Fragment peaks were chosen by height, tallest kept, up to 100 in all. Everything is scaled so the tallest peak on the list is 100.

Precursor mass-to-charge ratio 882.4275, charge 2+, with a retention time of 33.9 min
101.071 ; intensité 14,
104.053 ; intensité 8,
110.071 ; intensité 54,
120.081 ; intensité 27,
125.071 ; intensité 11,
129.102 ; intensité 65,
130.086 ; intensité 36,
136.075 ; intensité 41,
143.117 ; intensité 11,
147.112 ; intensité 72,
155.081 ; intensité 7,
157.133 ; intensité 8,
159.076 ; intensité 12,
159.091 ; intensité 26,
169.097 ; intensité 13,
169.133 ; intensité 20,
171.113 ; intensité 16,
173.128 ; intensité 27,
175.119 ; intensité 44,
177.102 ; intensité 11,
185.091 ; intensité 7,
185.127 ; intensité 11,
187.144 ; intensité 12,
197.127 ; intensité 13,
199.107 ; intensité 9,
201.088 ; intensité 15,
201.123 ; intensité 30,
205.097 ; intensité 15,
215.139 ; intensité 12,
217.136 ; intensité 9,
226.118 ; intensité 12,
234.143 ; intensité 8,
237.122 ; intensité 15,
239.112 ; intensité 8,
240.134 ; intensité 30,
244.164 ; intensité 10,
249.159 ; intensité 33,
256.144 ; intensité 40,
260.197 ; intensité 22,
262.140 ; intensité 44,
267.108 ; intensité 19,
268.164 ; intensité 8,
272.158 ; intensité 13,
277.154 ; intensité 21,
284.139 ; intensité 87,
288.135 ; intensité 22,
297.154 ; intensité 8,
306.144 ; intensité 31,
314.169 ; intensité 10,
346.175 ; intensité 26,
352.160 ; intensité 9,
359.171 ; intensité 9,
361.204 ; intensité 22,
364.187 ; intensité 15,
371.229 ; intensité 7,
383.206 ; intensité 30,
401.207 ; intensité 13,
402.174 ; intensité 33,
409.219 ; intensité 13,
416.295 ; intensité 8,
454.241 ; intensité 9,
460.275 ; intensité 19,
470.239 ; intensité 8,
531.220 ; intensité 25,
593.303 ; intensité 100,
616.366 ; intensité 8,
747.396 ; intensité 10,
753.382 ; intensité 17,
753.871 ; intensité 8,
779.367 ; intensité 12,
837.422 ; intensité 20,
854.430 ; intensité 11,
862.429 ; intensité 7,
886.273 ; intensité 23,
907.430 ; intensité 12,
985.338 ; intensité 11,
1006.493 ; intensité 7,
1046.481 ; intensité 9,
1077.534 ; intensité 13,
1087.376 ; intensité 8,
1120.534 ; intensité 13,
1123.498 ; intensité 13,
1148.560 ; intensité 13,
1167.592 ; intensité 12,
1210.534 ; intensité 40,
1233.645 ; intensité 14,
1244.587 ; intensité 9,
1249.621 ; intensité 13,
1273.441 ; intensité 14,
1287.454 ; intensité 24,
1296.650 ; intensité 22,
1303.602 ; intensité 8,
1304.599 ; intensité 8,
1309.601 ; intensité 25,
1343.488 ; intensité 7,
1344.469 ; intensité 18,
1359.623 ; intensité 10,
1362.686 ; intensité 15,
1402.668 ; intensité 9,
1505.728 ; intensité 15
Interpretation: TYHELNMQMGVAELK
Match probability: 99%
Modified residues: none
Chemical formula: C76H122N20O24S2
Monoisotopic mass: 1762.8382 Da
Precursor error: +1.3 ppm
Matched intensity: 27%
Cleavages seen: 9 of 14
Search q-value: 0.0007
Protein match: Uncharacterized protein (PCOR1329_LOCUS30312, A0ABN9SKF3)
Measured neutral mass: 1762.840 Da
Stretches of unproven order: T1-H3, M7-Q8, G10-V11, A12-E13
Assigned peaks: 101.071 imm(Q) | 104.053 imm(M) | 110.071 imm(H) | 129.102 y(1)-H2O | 130.086 y(1)-NH3 | 136.075 imm(Y) | 147.112 y(1) | 237.122 a(2) | 260.197 y(2) | 288.135 internal MGV | 314.169 internal AEL | 371.229 y(3)-H2O | 402.174 b(3) | 460.275 y(4) | 531.220 b(4) | 616.366 y(6) | 747.396 y(7) | 1006.493 y(9) | 1120.534 y(10) | 1233.645 y(11) | 1304.599 b(11) | 1362.686 y(12)

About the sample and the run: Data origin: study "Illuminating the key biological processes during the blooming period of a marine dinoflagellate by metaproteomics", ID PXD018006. The sample under study is from Prorocentrum donghaiense. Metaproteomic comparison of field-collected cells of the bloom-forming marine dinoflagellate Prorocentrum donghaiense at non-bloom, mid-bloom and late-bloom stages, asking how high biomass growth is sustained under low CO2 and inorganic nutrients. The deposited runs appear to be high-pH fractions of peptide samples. Experimental condition: material: cells (field phytoplankton); setting: coastal sea, dinoflagellate bloom area; extract: tryptic peptides, high-pH reversed-phase fraction. The digestion used trypsin. Mass spectrometer Q Exactive HF, fragmentation HCD.